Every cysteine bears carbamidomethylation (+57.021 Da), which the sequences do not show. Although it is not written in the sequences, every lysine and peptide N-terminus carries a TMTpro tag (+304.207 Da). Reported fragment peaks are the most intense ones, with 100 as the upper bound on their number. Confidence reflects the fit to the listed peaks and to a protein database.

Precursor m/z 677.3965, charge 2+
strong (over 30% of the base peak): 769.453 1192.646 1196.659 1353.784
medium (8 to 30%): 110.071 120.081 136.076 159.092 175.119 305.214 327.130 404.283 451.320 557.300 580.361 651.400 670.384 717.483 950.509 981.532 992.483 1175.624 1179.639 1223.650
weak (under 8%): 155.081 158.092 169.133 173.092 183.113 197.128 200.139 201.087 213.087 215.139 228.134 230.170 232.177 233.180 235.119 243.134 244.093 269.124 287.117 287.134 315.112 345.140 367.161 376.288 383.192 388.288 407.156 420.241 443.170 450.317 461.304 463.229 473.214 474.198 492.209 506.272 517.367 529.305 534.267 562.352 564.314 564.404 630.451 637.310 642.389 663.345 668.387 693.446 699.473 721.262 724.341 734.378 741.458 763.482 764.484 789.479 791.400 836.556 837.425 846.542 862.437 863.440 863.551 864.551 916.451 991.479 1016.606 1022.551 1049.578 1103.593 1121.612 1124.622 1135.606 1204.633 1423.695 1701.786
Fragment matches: 175.119 -> y1 +R | 637.310 -> y4 +FWE | 724.341 -> y5 +S | 837.425 -> y6 +L | 950.509 -> y7 +L | 404.283 -> b1 +V | 517.367 -> b2 +L | 630.451 -> b3 +L | 717.483 -> b4 +S | 864.551 -> b5 +F | 158.092 -> y1-17 | 287.134 -> y2-17 | 473.214 -> y3-17 | 699.473 -> b4-18 | 846.542 -> b5-18 | 376.288 -> a1 | 836.556 -> a5 | 668.387 -> precursor-18^2+ | 1353.784 -> precursor | 120.081 -> immonium F | 159.092 -> immonium W | 305.214 -> whole tag
Sequence: VLLSFWER [probable]
Modifications: only the fixed ones; Elemental formula: C59[13C]7H101N13[15N]2O15; Backbone bonds with an ion: 6 of 7; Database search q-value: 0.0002; From protein: E3 ubiquitin-protein ligase listerin (Ltn1, F1M9Q3); Location: 517-524; Taxon: Rattus norvegicus; Residues whose order the peaks leave open: W6-E7

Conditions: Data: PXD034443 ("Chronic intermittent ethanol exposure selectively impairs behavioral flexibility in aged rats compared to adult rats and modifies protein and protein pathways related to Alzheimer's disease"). Sample origin: Rattus norvegicus. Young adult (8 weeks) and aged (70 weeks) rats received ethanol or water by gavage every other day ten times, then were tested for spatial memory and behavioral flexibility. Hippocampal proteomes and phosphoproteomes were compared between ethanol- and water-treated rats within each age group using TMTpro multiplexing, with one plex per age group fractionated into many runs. Sample conditions: material: hippocampus; time: aged (70 weeks old at start); tmt mix: ethanol gavage and water gavage rats; fraction: 23. For digestion, trypsin was used. Spectrometer: Q Exactive HF.